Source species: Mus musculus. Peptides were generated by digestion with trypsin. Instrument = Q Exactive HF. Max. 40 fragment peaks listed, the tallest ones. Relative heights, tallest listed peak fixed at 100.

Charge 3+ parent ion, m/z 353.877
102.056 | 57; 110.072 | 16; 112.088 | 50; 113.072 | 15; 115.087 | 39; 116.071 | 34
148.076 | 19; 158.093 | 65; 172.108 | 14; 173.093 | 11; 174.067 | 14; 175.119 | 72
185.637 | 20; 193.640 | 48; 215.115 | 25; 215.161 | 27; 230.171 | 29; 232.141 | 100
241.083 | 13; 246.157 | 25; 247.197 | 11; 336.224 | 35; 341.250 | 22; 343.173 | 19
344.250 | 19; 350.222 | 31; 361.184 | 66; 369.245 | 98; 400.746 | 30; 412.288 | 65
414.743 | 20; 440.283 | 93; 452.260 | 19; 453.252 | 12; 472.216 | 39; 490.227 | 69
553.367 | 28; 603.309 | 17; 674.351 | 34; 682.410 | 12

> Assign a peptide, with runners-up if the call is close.
[TMT6plex]-RALEEGR
Confidence in the match: 0.95

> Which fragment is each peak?
175.119 [y(1) +R], 232.141 [y(2) +G], 361.184 [y(3) +E], 490.227 [y(4) +E], 603.309 [y(5) +L], 674.351 [y(6) +A], 193.640 [b(1)²⁺ +[TMT6plex]-R], 350.222 [b(4)²⁺ +ALE], 414.743 [b(5)²⁺ +E], 158.093 [y(1)-NH3], 215.115 [y(2)-NH3], 343.173 [y(3)-H2O], 472.216 [y(4)-H2O], 440.283 [b(2)-NH3], 553.367 [b(3)-NH3], 682.410 [b(4)-NH3], 102.056 [imm. E], 112.088 [imm. R-NH3], 230.171 [cleaved tag]

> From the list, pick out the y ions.
y1, y2, y3, y4, y5 and y6.

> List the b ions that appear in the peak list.
b1, b4 and b5.